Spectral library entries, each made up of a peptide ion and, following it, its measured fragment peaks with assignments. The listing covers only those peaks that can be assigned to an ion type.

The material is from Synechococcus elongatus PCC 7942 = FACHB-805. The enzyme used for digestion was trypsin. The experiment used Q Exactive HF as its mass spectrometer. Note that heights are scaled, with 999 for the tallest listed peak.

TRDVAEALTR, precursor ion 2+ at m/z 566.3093
112.087	167	R-NH3 immonium
158.093	272	y1-NH3
175.119	999	y1
241.130	437	b2-NH3
258.156	139	b2
259.140	269	y2-NH3
272.124	83	internal AEA
276.167	236	y2
356.156	282	b3-NH3
373.183	171	b3
460.288	339	y4
507.272	127	y9-NH3(2+)
543.288	84	b5
557.306	81	precursor-H2O(2+)
589.331	147	y5
644.336	118	a6
660.368	397	y6
672.331	352	b6
715.372	111	a7
743.368	376	b7
759.436	293	y7
828.458	193	a8
856.453	217	b8
874.463	488	y8
Chance of being right: 0.99